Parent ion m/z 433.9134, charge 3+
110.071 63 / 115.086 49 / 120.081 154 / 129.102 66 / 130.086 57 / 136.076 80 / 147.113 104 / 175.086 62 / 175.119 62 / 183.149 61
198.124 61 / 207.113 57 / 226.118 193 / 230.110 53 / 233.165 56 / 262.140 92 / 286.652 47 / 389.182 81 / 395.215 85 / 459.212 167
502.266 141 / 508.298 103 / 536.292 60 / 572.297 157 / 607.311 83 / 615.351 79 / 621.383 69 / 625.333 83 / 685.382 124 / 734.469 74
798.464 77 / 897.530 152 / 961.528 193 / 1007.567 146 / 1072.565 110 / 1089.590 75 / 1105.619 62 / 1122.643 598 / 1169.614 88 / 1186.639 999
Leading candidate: LPQYLILHM(ox)R
Chance of being right: 99%
Mods: oxidation on M9
Mass error: +1.1 ppm
Intensity explained: 78%
Bond coverage: 8 of 9
Observed mass: 1298.718 Da
Interpreted peaks: {"110.071": "H immonium", "136.076": "Y immonium", "175.119": "y1", "183.149": "a2", "198.124": "PQ-CO internal", "226.118": "PQ internal", "230.110": "y3++", "286.652": "y4++", "389.182": "PQY internal", "395.215": "y3-CH4SO", "459.212": "y3", "502.266": "b4", "508.298": "y4-CH4SO", "572.297": "y4", "615.351": "b5", "621.383": "y5-CH4SO", "685.382": "y5", "734.469": "y6-CH4SO", "798.464": "y6", "897.530": "y7-CH4SO", "961.528": "y7", "1072.565": "y8-NH3", "1089.590": "y8", "1122.643": "y9-CH4SO", "1169.614": "y9-NH3", "1186.639": "y9"}

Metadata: Sample origin: Nicotiana benthamiana. Sample details: material: leaf nuclear fractions and isolated Cajal bodies; extract: fluorescence-activated sorted nuclei and particles, crosslink reversed; method: label-free, Orbitrap Exploris 480, top20 HCD; pooled peak list. Protease: trypsin. Charge deconvolution was applied to those fragments whose charge was readable.